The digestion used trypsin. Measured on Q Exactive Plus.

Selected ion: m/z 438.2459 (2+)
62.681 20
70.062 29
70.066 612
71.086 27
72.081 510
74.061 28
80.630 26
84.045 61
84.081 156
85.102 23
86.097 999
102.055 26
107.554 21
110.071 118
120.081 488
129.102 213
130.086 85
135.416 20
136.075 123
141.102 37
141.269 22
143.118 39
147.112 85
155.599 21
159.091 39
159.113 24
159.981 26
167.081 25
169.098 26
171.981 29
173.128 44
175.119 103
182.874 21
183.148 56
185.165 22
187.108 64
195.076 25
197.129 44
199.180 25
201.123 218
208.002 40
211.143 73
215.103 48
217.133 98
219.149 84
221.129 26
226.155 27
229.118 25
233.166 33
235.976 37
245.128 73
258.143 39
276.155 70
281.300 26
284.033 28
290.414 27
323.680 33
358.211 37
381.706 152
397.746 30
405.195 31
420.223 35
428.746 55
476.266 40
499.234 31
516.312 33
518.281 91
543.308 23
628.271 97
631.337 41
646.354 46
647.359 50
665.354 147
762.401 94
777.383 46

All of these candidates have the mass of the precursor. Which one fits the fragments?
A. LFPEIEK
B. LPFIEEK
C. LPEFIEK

B = LPFIEEK.

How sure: almost certain
Matched peaks:
  70.066 imm. P
  84.045 imm. E-18
  84.081 imm. K-17
  86.097 imm. L/I
  102.055 imm. E
  120.081 imm. F
  129.102 y1-18
  130.086 y1-17
  147.112 y1
  183.148 a2
  211.143 b2
  217.133 internal PF-28
  245.128 internal PF
  258.143 y2-18
  276.155 y2
  358.211 b3
  381.706 y6^2
  405.195 y3
  518.281 y4
  665.354 y5
  762.401 y6